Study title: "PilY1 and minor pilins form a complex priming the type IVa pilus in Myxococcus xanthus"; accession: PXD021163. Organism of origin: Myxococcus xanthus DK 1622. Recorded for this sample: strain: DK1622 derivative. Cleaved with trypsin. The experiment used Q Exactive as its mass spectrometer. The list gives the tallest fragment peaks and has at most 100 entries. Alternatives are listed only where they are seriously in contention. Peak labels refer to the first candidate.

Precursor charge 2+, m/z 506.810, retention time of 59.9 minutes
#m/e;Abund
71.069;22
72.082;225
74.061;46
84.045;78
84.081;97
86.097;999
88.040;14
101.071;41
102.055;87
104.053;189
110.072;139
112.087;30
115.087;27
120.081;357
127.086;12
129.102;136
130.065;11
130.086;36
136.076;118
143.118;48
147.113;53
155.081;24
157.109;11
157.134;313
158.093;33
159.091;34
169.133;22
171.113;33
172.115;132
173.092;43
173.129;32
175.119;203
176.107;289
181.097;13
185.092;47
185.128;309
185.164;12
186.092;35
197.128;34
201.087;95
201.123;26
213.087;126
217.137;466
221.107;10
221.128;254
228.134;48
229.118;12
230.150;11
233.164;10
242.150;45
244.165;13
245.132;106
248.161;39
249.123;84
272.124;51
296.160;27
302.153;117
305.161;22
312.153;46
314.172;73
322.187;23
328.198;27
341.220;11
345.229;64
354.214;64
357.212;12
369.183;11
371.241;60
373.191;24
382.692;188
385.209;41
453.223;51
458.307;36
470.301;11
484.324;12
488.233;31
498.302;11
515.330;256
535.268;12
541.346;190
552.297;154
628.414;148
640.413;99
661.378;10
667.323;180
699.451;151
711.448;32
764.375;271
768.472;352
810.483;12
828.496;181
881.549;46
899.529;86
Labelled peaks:
175.119 → y1
458.307 → y4
515.330 → y5
628.414 → y6
699.451 → y7
828.496 → y8
899.529 → y9
185.128 → b2
314.172 → b3
385.209 → b4
157.109 → y1-H2O
158.093 → y1-NH3
328.198 → y3-NH3
810.483 → y8-H2O
296.160 → b3-H2O
157.134 → a2
357.212 → a4
498.302 → prec-NH3^2
228.134 → internal GLG
242.150 → internal ALG
272.124 → internal AEA
341.220 → internal LGLG
84.045 → imm. E-H2O
86.097 → imm. L/I
102.055 → imm. E
112.087 → imm. R-NH3
What it could be:
1. LAEALGLGLR, 99%
Modifications: none; Elemental formula: C45H81N13O13; Calculated monoisotopic mass: 1011.6077 Da; Explained intensity: 37%; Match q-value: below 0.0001; Protein: DNA-binding protein (MXAN_6796, Q1CXG0); Residues: 49-58; Protein's organism: Myxococcus xanthus; Precursor neutral mass: 1011.605 Da; Order taken from the database: L7-L9